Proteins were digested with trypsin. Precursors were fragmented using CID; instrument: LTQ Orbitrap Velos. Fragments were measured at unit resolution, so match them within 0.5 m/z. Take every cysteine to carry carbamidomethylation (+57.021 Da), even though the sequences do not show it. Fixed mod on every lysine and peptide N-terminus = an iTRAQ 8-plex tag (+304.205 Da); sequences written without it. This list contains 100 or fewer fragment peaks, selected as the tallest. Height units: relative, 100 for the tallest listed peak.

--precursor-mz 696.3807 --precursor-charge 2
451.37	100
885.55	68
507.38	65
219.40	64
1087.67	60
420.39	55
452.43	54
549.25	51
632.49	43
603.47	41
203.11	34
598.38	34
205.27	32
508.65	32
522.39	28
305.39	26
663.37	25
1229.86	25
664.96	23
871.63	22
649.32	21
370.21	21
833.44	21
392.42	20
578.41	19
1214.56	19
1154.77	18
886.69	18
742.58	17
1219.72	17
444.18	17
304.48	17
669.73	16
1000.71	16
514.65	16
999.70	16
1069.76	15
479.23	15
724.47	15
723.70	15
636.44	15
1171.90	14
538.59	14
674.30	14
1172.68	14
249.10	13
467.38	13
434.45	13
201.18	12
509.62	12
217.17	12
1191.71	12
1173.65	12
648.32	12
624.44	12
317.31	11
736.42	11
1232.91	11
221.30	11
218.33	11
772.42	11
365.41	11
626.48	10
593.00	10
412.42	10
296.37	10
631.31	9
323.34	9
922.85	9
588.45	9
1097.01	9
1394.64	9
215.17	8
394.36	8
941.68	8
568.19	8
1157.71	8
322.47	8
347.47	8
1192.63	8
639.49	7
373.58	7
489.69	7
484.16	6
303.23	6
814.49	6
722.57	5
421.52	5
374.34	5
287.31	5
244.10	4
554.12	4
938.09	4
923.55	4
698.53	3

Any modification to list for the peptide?
No, nothing to report.

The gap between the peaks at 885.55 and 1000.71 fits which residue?
They sit 115.16 apart, and that matches aspartate (D) (residue mass 115.03).

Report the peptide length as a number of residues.
The peptide is 7 residues long.

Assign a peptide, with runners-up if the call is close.
SDTDAFK
Assignment confidence: probable

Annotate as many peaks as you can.
451.37: y1 | 885.55: y5 | 507.38: b2 | 598.38: y2 | 392.42: b1 | 886.69: y5 M+1 | 1000.71: y6 | 479.23: a2 | 941.68: b6 | 923.55: b6-H2O

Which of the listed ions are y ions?
y1, y2, y5 and y6.